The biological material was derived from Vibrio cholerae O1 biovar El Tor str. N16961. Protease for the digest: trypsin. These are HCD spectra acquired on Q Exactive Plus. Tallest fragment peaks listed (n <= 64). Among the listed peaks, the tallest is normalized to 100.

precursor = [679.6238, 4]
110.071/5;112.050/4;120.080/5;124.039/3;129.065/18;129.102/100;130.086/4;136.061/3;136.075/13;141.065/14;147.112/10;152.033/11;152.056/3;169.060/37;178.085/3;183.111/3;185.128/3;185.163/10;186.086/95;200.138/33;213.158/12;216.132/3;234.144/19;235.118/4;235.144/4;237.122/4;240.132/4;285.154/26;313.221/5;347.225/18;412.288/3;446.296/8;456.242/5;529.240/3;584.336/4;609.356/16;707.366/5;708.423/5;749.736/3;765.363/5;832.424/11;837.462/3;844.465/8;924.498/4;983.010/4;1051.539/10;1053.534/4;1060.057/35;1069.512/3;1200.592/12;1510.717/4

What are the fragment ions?
110.07 [immonium H]; 120.08 [immonium F]; 129.10 [y1-H2O]; 130.09 [y1-NH3]; 136.08 [immonium Y]; 147.11 [y1]; 169.06 [b2-NH3]; 185.13 [int LA]; 185.16 [int VL-CO]; 186.09 [b2]; 200.14 [int AK]; 213.16 [int VL]; 216.13 [y2-H2O]; 234.14 [y2]; 235.12 [int PH]; 285.15 [b3]; 313.22 [int LAK]; 347.23 [y3]; 412.29 [int VLAK]; 446.30 [y4]; 456.24 [int PGSIT]; 609.36 [y5]; 708.42 [y6]; 749.74 [y20+++]; 832.42 [y14++]; 837.46 [y7]; 924.50 [y8]; 983.01 [y17++]; 1051.54 [y19-NH3++]; 1053.53 [y9]; 1060.06 [y19++]; 1200.59 [y10]

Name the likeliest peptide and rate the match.
GQVLAKPGSITPHTKFESEVYVLSK
Chance of being right: 99%
Not ruled out: none close